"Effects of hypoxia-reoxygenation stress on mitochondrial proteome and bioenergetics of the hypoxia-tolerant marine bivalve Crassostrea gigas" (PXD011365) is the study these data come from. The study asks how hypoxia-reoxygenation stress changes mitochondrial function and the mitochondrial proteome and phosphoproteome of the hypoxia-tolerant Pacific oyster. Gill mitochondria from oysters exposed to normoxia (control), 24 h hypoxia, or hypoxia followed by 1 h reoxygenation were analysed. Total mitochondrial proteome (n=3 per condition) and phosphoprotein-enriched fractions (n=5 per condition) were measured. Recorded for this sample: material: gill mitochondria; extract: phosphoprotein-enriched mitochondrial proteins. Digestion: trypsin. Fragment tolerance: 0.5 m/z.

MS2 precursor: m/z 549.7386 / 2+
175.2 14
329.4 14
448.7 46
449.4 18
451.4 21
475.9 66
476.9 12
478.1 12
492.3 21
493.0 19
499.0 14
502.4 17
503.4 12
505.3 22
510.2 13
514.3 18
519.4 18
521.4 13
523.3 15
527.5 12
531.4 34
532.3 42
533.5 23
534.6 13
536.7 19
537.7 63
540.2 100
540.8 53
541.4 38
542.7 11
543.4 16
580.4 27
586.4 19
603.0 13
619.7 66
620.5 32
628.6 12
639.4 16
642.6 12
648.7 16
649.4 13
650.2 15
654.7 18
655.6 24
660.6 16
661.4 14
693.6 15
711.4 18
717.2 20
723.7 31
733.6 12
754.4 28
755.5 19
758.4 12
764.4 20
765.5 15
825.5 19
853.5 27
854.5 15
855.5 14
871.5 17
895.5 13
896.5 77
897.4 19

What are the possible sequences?
AMANMEEFR
Est. probability: 99%

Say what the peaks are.
- 896.5: y7
- 540.8: p-H2O 2+
- 448.7: y7 2+
- 580.4: y4
- 451.4: y3
- 825.5: y6
- 897.4: y7 isotope
- 711.4: y5
- 514.3: y8 2+
- 519.4: b5
- 175.2: y1 or a2

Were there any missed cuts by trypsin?
It has none.

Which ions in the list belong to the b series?
b5.

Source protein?
Dynein beta chain, ciliary (CGI_10005381, K1PAG1), residues 3779 to 3787; the same sequence is also encoded elsewhere (other genes: 1).